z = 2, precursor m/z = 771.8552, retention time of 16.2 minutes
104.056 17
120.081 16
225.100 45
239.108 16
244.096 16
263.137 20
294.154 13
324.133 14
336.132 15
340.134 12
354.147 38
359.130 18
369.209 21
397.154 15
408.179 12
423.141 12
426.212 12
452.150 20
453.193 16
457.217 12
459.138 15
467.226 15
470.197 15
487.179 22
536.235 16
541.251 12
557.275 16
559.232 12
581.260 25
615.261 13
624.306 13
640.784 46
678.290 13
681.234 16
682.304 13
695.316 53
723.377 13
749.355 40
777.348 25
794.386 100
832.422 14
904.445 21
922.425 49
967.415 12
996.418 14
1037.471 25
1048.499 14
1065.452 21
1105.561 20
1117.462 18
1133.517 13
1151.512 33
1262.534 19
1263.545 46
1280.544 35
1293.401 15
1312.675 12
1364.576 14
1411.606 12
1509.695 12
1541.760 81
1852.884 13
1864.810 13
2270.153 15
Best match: SHELNNVQDNEML
Confidence: confident
PTMs: none
Calculated mass: 1541.6780 Da
Precursor mass error: +11.5 ppm
Share of listed intensity explained: 50%
Bonds covered: 11 of 12
Species: Homo sapiens
Precursor neutral mass: 1541.696 Da
Residues the ladder does not order: S1-H2
Peaks accounted for: Imm-M (104.056), b(2) (225.100), internal QD (244.096), y(2) (263.137), b(3)-H2O (336.132), b(3) (354.147), b(4) (467.226), internal QDNE (487.179), b(5) (581.260), b(11)++ (640.784), b(6)-NH3 (678.290), b(6) (695.316), b(7)-NH3 (777.348), b(7) (794.386), b(8)-H2O (904.445), b(8) (922.425), b(9) (1037.471), b(10)-H2O (1133.517), b(10) (1151.512), b(11)-H2O (1262.534), b(11)-NH3 (1263.545), b(11) (1280.544), b(12) (1411.606)

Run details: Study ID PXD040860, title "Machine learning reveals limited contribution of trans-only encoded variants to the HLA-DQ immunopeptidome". Taxonomy: Homo sapiens. Recorded for this sample: run type: fraction series; strain: IHW09063; material: HLA-homozygous B lymphoblastoid cells; medium: RPMI with 15% fetal bovine serum and sodium pyruvate; extract: HLA-DQ-bound peptides (SPVL3 antibody affinity eluate); fraction: RP-HPLC fraction 19. No protease step here; the peptides were measured undigested. The measurements were made on TripleTOF 5600.